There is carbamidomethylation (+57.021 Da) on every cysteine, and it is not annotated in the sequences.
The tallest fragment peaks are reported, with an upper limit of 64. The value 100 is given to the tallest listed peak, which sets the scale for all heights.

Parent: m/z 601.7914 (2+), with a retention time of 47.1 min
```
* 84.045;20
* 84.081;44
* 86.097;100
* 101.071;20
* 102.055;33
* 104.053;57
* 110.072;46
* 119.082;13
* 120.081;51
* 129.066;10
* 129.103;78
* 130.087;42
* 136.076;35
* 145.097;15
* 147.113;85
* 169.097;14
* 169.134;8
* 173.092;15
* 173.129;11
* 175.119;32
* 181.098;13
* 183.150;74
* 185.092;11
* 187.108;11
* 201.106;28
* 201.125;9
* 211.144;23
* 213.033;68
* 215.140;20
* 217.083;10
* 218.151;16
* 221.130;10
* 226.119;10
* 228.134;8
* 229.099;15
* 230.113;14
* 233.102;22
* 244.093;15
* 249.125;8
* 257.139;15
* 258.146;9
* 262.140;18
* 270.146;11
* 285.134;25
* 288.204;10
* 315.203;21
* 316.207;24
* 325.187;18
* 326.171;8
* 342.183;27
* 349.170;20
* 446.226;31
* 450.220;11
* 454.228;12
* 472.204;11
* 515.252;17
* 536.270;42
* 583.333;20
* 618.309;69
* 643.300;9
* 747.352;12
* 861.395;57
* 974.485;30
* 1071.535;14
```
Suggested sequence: MPINEPATSDK
Certainty: confident
Molecular formula: C50H83N13O19S | Calculated mass: 1201.5649 Da | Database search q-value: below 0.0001 | Protein: 4-hydroxyphenylpyruvate dioxygenase (hpd-1, Q22633) | Position in protein: 237-247 | Measured neutral mass: 1201.568 Da | Stretches of unproven order: P6-A7
Annotation:
147.113: y1
262.140: y2
349.170: y3
450.220: y4
618.309: y6
747.352: y7
861.395: y8
974.485: y9
1071.535: y10
536.270: y10++
229.099: b2
342.183: b3
129.103: y1-H2O
130.087: y1-NH3
201.106: a2
270.146: int. PAT
325.187: int. PIN
454.228: int. PINE
472.204: int. PATSD
84.045: immonium E-H2O
84.081: immonium K-NH3
86.097: immonium L/I
102.055: immonium E
104.053: immonium M

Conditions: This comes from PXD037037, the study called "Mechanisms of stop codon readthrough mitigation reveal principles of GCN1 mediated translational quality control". Species in the dataset: Caenorhabditis elegans and Homo sapiens. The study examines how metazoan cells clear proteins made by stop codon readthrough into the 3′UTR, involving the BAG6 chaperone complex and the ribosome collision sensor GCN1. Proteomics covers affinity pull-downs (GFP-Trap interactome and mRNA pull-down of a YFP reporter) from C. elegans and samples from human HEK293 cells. Protein cleavage by trypsin. The instrument in this experiment was Q Exactive HF; ions were fragmented by HCD.